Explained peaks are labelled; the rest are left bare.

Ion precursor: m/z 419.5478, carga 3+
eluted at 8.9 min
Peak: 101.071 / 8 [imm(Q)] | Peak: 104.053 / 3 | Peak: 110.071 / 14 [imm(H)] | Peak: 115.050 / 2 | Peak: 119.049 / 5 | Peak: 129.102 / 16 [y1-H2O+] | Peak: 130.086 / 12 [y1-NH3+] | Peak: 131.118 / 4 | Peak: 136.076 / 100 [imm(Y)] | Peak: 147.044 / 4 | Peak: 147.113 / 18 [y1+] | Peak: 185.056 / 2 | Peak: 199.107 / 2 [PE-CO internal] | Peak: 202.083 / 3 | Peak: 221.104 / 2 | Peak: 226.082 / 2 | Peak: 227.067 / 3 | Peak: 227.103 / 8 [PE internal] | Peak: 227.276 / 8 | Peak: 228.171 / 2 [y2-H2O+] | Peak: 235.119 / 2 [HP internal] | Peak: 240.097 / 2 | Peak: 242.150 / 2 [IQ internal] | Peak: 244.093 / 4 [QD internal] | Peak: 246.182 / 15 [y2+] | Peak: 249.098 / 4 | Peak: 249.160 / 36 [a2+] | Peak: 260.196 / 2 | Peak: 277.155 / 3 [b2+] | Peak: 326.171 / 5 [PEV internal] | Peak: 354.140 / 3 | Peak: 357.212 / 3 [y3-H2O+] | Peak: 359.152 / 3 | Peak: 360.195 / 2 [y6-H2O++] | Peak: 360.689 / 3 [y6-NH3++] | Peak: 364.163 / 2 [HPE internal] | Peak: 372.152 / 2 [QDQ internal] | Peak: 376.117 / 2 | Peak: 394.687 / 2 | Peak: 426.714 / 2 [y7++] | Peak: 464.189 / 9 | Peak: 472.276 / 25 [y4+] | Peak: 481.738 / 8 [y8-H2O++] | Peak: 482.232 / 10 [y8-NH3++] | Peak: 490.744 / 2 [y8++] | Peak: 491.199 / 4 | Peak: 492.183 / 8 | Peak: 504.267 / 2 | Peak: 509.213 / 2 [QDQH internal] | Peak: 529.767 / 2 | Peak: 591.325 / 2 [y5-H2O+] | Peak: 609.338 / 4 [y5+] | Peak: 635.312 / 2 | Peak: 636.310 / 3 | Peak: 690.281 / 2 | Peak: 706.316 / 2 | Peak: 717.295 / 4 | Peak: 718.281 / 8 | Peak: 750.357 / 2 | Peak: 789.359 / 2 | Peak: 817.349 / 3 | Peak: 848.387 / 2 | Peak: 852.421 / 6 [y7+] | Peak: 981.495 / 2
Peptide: YIQDQHPEVK (0.65); YLQDQHPEVK (0.35)
These differ only by I and L, which have the same mass.

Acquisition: enzyme=trypsin. Fragmentation: HCD.